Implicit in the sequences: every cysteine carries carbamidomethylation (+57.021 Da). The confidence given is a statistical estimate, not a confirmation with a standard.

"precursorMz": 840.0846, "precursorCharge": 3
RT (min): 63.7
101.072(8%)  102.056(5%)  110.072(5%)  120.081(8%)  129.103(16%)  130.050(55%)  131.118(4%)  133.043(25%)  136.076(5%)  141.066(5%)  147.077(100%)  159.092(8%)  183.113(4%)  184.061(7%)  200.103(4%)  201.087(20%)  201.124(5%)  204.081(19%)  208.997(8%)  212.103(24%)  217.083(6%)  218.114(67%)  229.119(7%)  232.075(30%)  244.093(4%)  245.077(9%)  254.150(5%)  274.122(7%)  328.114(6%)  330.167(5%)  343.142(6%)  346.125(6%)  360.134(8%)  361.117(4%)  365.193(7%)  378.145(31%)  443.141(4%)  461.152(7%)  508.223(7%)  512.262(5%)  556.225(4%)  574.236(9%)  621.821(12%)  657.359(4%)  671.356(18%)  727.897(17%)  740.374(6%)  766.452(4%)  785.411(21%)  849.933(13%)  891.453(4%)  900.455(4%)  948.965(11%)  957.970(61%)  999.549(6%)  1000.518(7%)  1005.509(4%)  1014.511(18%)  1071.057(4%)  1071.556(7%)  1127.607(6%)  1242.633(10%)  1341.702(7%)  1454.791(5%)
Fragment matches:
m/z 147.077: y1+ +Q
m/z 218.114: y2+ +A
m/z 378.145: y3+ +C
m/z 999.549: b8+
m/z 1127.607: b9+ +Q
m/z 1242.633: b10+ +D
m/z 621.821: b10++
m/z 1341.702: b11+ +V
m/z 671.356: b11++
m/z 1454.791: b12+ +L
m/z 727.897: b12++
m/z 785.411: b13++ +D
m/z 849.933: b14++ +E
m/z 900.455: b15++ +T
m/z 957.970: b16++ +D
m/z 1014.511: b17++ +L
m/z 1071.057: b18++ +L
m/z 130.050: y1-NH3+
m/z 200.103: y2-H2O+
m/z 201.087: y2-NH3+
m/z 360.134: y3-H2O+
m/z 361.117: y3-NH3+
m/z 891.453: b15-H2O++
m/z 948.965: b16-H2O++
m/z 1005.509: b17-H2O++
m/z 201.124: int. LD-CO
m/z 204.081: int. CA-CO
m/z 217.083: int. TD
m/z 229.119: int. LD
m/z 232.075: int. CA
m/z 244.093: int. QD
m/z 245.077: int. DE
m/z 274.122: int. LC
m/z 328.114: int. DET-H2O
m/z 330.167: int. TDL
m/z 346.125: int. DET
m/z 461.152: int. DETD
m/z 101.072: imm(Q)
m/z 102.056: imm(E)
m/z 133.043: imm(C(cam))
m/z 1071.556: b18++ M+1
Possible sequences: {"KTELEREIQDVLDETDLLCAQ": 0.99}
Monoisotopic mass: 2517.2268 Da
Error: +2.0 ppm
Intensity explained: 81%
Bonds covered: 13 of 20
Order not fixed by the main ion series: K1-I8

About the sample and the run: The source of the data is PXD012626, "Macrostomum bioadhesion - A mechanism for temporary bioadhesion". The sample was prepared from Macrostomum lignano. Sample conditions: strain: DV1; material: tail tissue; extract: deglycosylated. The peptides come from proteins digested with Lys-N. These are HCD spectra acquired on Q Exactive.